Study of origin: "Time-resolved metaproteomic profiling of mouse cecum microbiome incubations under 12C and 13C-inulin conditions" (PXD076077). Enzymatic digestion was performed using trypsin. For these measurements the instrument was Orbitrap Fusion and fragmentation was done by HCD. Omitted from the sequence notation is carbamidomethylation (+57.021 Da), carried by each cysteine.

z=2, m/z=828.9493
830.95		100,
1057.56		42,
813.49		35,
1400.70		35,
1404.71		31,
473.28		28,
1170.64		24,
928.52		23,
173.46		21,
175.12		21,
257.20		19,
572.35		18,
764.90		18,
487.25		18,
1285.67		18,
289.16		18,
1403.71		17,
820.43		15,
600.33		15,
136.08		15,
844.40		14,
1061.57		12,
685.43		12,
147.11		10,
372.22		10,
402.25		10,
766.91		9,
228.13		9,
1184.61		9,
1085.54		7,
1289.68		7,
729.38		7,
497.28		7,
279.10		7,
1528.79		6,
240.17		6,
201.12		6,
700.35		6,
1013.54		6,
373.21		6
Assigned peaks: 175.12 is y1+ +R, 289.16 is y2+ +N, 402.25 is y3+ +I, 473.28 is y4+ +A, 572.35 is y5+ +V, 685.43 is y6+ +L, 813.49 is y7+ +Q, 928.52 is y8+ +D, 1057.56 is y9+ +E, 1170.64 is y10+ +I, 1285.67 is y11+ +D, 1400.70 is y12+ +D, 1528.79 is y13+ +K, 764.90 is y13++, 257.20 is b2+ +KK, 372.22 is b3+ +D, 487.25 is b4+ +D, 600.33 is b5+ +I, 729.38 is b6+ +E, 844.40 is b7+ +D, 1085.54 is b9+ +QL, 1184.61 is b10+ +V, 240.17 is b2-NH3+, 820.43 is precursor-NH3++, 228.13 is int(IN)
Peptide: KKDDIEDQLVAINR - very strong
Modifications: none; Elemental formula: C70H121N21O25; Calculated mass: 1655.8842 Da; Share of listed intensity explained: 63%; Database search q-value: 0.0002